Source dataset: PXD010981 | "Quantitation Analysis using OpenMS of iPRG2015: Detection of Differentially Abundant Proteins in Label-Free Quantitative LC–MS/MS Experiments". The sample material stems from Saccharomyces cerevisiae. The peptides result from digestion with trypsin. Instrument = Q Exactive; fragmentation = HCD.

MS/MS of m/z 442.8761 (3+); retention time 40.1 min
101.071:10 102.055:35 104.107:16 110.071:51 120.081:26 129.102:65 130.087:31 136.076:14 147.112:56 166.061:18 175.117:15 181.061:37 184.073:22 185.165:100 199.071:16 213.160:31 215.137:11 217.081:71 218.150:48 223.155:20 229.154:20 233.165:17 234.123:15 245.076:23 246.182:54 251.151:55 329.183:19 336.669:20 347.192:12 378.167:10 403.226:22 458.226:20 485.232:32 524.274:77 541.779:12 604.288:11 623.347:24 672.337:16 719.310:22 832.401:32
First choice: DELHLDEQEAK (prob. 0.99)
PTMs: none; Monoisotopic mass: 1325.6099 Da; Mass error: -2.6 ppm; Bonds covered: 8 of 10; Organism: Saccharomyces cerevisiae; Precursor neutral mass: 1325.606 Da
Identified fragments:
217.081	a2
129.102	y1-H2O
147.112	y1
110.071	Imm-H
218.150	y2
102.055	Imm-E
485.232	y8++
832.401	y7
130.087	y1-NH3
245.076	b2
719.310	y6
458.226	y4-NH3
329.183	y3-H2O
541.779	y9++
347.192	y3
604.288	y5
101.071	Imm-Q